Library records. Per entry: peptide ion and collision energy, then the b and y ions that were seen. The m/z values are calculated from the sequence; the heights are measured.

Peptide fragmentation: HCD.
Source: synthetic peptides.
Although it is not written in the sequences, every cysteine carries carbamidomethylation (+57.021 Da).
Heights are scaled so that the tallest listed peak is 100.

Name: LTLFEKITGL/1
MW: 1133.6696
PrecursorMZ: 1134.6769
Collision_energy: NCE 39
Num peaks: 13
132.102 2 y1
189.123 6 y2
215.139 100 b2
290.171 8 y3
328.223 27 b3
403.255 3 y4
475.292 13 b4
531.350 10 y5
604.334 7 b5
660.393 2 y6
732.429 6 b6
845.513 14 b7
946.561 1 b8

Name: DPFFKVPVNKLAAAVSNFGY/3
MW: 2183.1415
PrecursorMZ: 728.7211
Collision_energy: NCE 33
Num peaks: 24
182.081 100 y1
213.087 17 b2
239.103 78 y2
360.155 44 b3
386.171 17 y3
416.224 2 b7++
500.214 1 y4
507.224 23 b4
586.827 1 b10++
587.246 2 y5
635.319 12 b5
643.369 4 b11++
678.887 6 b12++
714.406 5 b13++
734.387 48 b6
749.924 18 b14++
799.459 6 b15++
831.440 2 b7
842.975 6 b16++
899.996 7 b17++
930.508 6 b8
973.530 1 b18++
1044.551 3 b9
1172.646 1 b10

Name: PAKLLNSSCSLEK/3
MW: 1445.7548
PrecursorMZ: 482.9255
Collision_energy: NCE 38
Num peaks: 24
147.113 100 y1
169.097 37 b2
205.642 4 b4++
262.184 3 b5++
276.155 59 y2
297.192 56 b3
318.655 5 y5++
319.205 3 b6++
389.239 37 y3
406.237 5 b8++
410.276 53 b4
476.271 64 y4
486.253 6 b9++
523.360 32 b5
636.302 78 y5
637.403 6 b6
639.840 3 y11++
675.358 6 y12++
723.334 65 y6
810.366 58 y7
924.409 24 y8
1037.493 12 y9
1058.530 4 b10
1150.577 12 y10

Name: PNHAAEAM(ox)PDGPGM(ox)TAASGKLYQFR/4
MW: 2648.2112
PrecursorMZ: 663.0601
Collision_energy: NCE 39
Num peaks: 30
175.119 49 y1
210.603 5 b4++
212.103 33 b2
246.122 13 b5++
310.643 26 b6++
322.187 19 y2
346.162 67 b7++
349.162 36 b3
419.679 11 b8++
420.199 38 b4
450.246 23 y3
456.259 6 y7++
491.236 43 b5
535.293 6 y9++
570.812 14 y10++
613.309 62 y4
620.279 49 b6
691.316 100 b7
723.364 11 y13++
726.393 69 y5
771.890 9 y14++
800.401 16 y15++
838.351 17 b8
854.488 14 y6
906.441 19 y17++
911.510 31 y7
998.542 57 y8
1069.579 52 y9
1140.616 40 y10
1241.664 26 y11

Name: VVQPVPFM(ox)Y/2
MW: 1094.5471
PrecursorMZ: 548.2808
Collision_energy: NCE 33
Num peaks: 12
182.081 56 y1
199.144 42 b2
327.203 50 b3
329.117 66 y2
424.255 11 b4
476.185 12 y3
523.324 21 b5
573.238 100 y4
620.377 11 b6
672.306 5 y5
767.445 14 b7
769.359 14 y6

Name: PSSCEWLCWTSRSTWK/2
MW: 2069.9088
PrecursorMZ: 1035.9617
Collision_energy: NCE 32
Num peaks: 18
147.113 8 y1
185.092 12 b2
272.124 10 b3
333.192 41 y2
432.155 12 b4
561.197 45 b5
747.277 34 b6
764.405 28 y6
820.388 29 y12++
860.361 11 b7
865.453 46 y7
900.403 31 y13++
943.919 33 y14++
987.435 31 y15++
1051.532 52 y8
1211.563 100 y9
1324.647 48 y10
1510.726 35 y11

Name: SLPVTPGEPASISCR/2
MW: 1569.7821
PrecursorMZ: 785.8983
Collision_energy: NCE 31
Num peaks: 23
175.119 1 y1
201.123 7 b2
298.176 66 b3
335.150 1 y2
395.697 3 y7++
397.245 4 b4
422.182 3 y3
498.292 4 b5
535.266 2 y4
537.256 24 y10++
587.780 27 y11++
622.298 2 y5
685.840 27 y13++
693.335 1 y6
742.382 1 y14++
781.409 1 b8
790.388 36 y7
919.430 2 y8
976.452 7 y9
1073.504 100 y10
1174.552 24 y11
1273.620 4 y12
1370.673 5 y13

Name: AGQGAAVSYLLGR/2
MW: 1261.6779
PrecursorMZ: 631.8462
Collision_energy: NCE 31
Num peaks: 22
129.066 14 b2
175.119 5 y1
232.140 16 y2
257.124 21 b3
314.146 12 b4
345.224 12 y3
385.183 9 b5
456.220 7 b6
458.309 12 y4
555.289 3 b7
567.817 1 y11++
596.328 1 y12++
621.372 19 y5
642.321 1 b8
708.404 100 y6
807.472 76 y7
878.509 96 y8
918.468 1 b10
949.547 34 y9
1006.568 90 y10
1134.627 1 y11
1191.648 1 y12

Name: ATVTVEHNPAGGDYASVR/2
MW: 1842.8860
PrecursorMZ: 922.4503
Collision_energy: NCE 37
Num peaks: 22
173.092 5 b2
175.119 10 y1
272.160 2 b3
274.187 1 y2
361.219 1 y3
373.208 11 b4
432.257 2 y4
472.277 4 b5
595.320 31 y5
601.319 1 b6
622.294 5 y12++
738.378 8 b7
767.368 2 y7
824.390 12 y8
852.421 5 b8
895.427 7 y9
992.480 100 y10
1106.522 34 y11
1243.581 20 y12
1372.624 16 y13
1471.692 4 y14
1572.740 2 y15

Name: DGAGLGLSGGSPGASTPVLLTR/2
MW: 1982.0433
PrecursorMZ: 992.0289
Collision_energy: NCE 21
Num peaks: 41
175.119 7 y1
244.093 1 b3
276.167 17 y2
301.114 5 b4
389.251 15 y3
414.198 13 b5
471.220 9 b6
502.335 12 y4
584.304 27 b7
599.843 1 y12++
671.336 21 b8
698.456 32 y6
700.381 2 y15++
728.357 5 b9
756.923 4 y16++
785.433 16 y17++
799.504 10 y7
841.975 8 y18++
870.486 15 y19++
872.411 54 b11
886.536 16 y8
906.005 6 y20++
934.515 3 y21++
957.573 4 y9
969.464 1 b12
1014.594 4 y10
1026.485 2 b13
1097.522 7 b14
1111.647 100 y11
1184.554 4 b15
1198.679 14 y12
1255.700 13 y13
1285.602 8 b16
1312.722 31 y14
1399.754 37 y15
1481.723 3 b18
1512.838 4 y16
1569.859 13 y17
1594.807 4 b19
1707.891 4 b20
1808.939 2 b21

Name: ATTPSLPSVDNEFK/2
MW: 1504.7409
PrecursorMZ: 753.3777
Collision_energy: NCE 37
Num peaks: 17
147.113 6 y1
173.092 4 b2
274.140 1 b3
294.181 15 y2
423.224 3 y3
468.227 15 y8++
524.769 1 y9++
537.267 23 y4
616.812 2 y11++
652.294 16 y5
751.362 9 y6
838.394 14 y7
935.447 100 y8
1048.531 9 y9
1135.563 10 y10
1232.616 10 y11
1333.663 1 y12